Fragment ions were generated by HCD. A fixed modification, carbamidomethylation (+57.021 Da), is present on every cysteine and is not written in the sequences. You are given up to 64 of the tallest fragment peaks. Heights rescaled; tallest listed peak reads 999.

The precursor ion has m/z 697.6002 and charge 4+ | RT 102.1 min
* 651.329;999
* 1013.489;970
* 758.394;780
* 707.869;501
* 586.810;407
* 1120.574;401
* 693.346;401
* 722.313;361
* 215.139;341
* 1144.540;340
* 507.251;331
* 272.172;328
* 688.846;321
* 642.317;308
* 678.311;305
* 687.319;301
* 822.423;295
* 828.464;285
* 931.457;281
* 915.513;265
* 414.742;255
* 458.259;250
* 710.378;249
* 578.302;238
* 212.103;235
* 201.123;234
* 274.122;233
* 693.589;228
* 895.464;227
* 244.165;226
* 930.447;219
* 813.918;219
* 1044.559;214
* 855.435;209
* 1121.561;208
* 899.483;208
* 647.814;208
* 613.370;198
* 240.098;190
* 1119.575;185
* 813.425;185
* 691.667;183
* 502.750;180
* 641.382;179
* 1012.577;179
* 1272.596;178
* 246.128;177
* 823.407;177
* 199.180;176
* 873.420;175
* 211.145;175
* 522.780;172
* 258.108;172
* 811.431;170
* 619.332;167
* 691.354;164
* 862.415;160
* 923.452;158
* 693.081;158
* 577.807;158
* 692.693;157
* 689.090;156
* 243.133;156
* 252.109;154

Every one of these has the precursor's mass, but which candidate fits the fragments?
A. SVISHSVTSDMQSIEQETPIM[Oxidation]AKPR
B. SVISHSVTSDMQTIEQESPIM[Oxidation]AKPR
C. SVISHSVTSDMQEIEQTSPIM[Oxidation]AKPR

B: SVISHSVTSDMQTIEQESPIM[Oxidation]AKPR.

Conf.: confident, 99%
Identified fragments: internal-IS 201.12, internal-PI 211.15, internal-TI 215.14, internal-EQ-H2O 240.10, internal-IE 243.13, internal-EQ 258.11, y2 272.17, y7++ 414.74, y8++ 458.26, b10++ 507.25, y9++ 522.78, y10-H2O++ 577.81, y10-NH3++ 578.30, y10++ 586.81, y11-CH4SO++ 619.33, y11-H2O++ 642.32, y11++ 651.33, b13-H2O++ 678.31, b13++ 687.32, parent-H2O++++ 693.08, y18+++ 693.35, y12++ 707.87, b7 710.38, y13++ 758.39, b8 811.43, y14-H2O++ 813.43, y14-NH3++ 813.92, y14++ 822.42, y7 828.46, y8 915.51, b10 1013.49, y9 1044.56, b11 1144.54, b12 1272.60